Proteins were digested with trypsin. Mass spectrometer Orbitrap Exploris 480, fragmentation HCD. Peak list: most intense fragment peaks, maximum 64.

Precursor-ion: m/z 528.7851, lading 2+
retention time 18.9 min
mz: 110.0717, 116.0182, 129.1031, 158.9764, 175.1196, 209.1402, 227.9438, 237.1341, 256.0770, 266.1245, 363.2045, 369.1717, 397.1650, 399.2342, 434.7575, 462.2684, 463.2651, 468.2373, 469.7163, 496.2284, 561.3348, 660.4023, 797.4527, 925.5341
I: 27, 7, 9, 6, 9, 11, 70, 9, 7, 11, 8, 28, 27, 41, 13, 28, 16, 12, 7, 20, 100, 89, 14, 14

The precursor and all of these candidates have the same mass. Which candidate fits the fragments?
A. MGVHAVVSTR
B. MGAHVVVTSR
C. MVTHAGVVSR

Answer: B, MGAHVVVTSR. Series b and y, matched ions: 8 for A, 12 for B and 4 for C.

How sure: firm
Fragment assignments: y5 (561.33), y6 (660.40), y7++ (399.23), y4 (462.27), a4 (369.17), b4 (397.17), imm. H (110.07), b5 (496.23), y9++ (463.27), y9 (925.53), y7 (797.45), y8++ (434.76), a5 (468.24), int(HV-CO) (209.14), int(GAH) (266.12), int(HV) (237.13), y1 (175.12), y3 (363.20)